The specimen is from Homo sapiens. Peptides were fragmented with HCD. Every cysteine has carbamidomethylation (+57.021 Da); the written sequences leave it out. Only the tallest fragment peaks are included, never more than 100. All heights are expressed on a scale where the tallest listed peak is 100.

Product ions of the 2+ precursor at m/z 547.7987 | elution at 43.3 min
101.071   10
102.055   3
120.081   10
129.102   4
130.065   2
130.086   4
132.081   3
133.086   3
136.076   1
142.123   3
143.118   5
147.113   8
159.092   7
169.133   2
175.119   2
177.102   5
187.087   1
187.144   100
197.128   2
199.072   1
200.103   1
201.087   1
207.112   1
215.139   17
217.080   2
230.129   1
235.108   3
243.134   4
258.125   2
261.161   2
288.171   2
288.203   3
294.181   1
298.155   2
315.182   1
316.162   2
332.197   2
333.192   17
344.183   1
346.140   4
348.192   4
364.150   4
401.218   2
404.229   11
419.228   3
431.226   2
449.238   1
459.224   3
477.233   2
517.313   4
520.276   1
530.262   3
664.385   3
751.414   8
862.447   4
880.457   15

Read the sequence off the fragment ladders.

Precursor m/z = 547.7987, charge = 2+, neutral mass = 1093.583 Da.

y series, C-terminal end first, starting from the mass of water plus a proton (19.018):
y1 147.113: +128.095 = K
y2 333.192: +186.079 = W
y3 404.229: +71.037 = A
y4 517.313: +113.084 = L/I
y5 664.385: +147.072 = F
y6 751.414: +87.029 = S
y7 880.457: +129.043 = E
From the last y ion to the intact peptide (MH+): 214.13 = a gap that could be L/I + T

b series, read from the N-terminus, beginning at a proton (1.007):
b2 215.139: +214.132 = a gap that could be L/I + T
b3 344.183: +129.044 = E

Together the steps give <gap 214.132>ESFLAWK, with each open stretch written as its mass. Each L may be isoleucine.

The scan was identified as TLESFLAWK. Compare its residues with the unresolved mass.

Gap 214.132 -> TL (214.132)
The whole peptide comes to 1093.581 Da, against 1093.583 measured.

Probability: 0.99
Fragment annotation:
102.055 → Imm-E
120.081 → Imm-F
129.102 → y1-18
130.086 → y1-17
147.113 → y1
159.092 → Imm-W
187.144 → a2
197.128 → b2-18
199.072 → internal ES-18
207.112 → internal SF-28
215.139 → b2
217.080 → internal ES
230.129 → internal AW-28
235.108 → internal SF
243.134 → internal LE
258.125 → internal AW
261.161 → internal FL
315.182 → y2-18
316.162 → y2-17
332.197 → internal FLA
333.192 → y2
344.183 → b3
346.140 → internal ESF-18
348.192 → internal SFL
364.150 → internal ESF
404.229 → y3
419.228 → internal SFLA
477.233 → internal LESF
517.313 → y4
664.385 → y5
751.414 → y6
862.447 → y7-18
880.457 → y7